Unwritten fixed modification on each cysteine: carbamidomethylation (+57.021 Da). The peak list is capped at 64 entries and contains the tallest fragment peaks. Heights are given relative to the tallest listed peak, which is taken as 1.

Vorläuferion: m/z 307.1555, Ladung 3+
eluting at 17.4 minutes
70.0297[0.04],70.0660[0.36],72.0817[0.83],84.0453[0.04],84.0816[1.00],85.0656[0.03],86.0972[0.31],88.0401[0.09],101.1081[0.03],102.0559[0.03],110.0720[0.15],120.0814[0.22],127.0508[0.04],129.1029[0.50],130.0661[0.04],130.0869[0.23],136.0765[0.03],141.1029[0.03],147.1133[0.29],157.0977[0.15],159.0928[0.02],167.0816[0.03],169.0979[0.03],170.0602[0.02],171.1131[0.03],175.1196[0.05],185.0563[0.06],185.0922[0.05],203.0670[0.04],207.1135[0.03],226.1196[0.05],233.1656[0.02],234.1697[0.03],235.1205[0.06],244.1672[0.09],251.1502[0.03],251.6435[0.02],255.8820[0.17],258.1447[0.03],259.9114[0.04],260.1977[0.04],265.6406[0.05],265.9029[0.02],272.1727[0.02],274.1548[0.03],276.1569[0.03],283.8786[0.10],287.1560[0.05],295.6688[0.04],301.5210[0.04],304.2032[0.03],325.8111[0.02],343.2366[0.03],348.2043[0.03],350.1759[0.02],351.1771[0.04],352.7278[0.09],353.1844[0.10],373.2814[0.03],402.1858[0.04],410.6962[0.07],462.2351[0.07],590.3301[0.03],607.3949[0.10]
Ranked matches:
1. VDDKWEK: almost certain
Precursor mass error: -0.0 ppm | Explained intensity: 55% | Backbone bonds with an ion: 6 of 6 | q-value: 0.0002 | From protein: Vacuolar protein sorting-associated protein 35 (VPS35, Q96QK1) | Protein positions: 549-555 | Organism: Homo sapiens | Neutral mass: 918.445 Da | Residues whose order the peaks leave open: none
Labelled peaks: 72.0817 [imm. V], 84.0453 [imm. E-H2O], 84.0816 [imm. K-NH3], 88.0401 [imm. D], 101.1081 [imm. K], 102.0559 [imm. E], 129.1029 [y1-H2O], 130.0661 [y2-NH3++], 130.0869 [y1-NH3], 147.1133 [y1], 159.0928 [imm. W], 258.1447 [y2-H2O], 276.1569 [y2], 287.1560 [y4-NH3++], 295.6688 [y4++], 353.1844 [y5++], 402.1858 [y6-NH3++], 410.6962 [y6++], 462.2351 [y3], 590.3301 [y4]

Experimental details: The analysed material came from Homo sapiens. The protease here was trypsin. Fragmentation: HCD.